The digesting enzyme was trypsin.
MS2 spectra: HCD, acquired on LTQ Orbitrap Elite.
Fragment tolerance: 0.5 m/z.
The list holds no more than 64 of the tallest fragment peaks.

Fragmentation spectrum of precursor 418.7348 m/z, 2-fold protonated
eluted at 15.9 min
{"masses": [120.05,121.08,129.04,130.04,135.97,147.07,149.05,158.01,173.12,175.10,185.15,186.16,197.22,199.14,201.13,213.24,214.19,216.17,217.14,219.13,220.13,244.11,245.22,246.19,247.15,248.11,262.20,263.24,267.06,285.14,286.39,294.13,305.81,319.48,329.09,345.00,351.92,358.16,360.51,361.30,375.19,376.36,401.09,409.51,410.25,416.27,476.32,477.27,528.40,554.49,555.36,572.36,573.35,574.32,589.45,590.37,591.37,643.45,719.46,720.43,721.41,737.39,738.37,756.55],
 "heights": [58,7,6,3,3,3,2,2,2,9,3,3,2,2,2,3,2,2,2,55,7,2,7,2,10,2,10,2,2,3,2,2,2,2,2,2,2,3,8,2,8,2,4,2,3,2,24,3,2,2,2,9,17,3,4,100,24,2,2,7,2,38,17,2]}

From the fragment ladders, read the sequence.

Precursor (2+) at m/z 418.7348: neutral mass 835.455 Da.

Reading from the C-terminal end, the y series starts at water plus a proton (19.018):
y1 175.10: +156.08 = R
y2 262.20: +87.10 = S
y3 375.19: +112.99 = L/I
y4 476.32: +101.13 = T
y5 590.37: +114.05 = N
y6 737.39: +147.02 = F
From the last y ion to the whole peptide (MH+): 99.07 = V

The peptide assignment is VFNTLSR, for which the calculated mass is 835.455 Da. The steps do not tell L from I, so the letters chosen there are not shown by the ladders.

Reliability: 0.99
Peak annotations: 175.10 [y1 +R] | 262.20 [y2 +S] | 375.19 [y3 +L] | 476.32 [y4 +T] | 590.37 [y5 +N] | 737.39 [y6 +F] | 247.15 [b2 +VF] | 245.22 [y2-NH3] | 358.16 [y3-NH3] | 572.36 [y5-H2O] | 573.35 [y5-NH3] | 719.46 [y6-H2O] | 720.43 [y6-NH3] | 219.13 [a2] | 120.05 [Imm-F] | 376.36 [y3 isotope] | 477.27 [y4 isotope] | 574.32 [y5-NH3 isotope] | 591.37 [y5 isotope] | 721.41 [y6-NH3 isotope] | 738.37 [y6 isotope]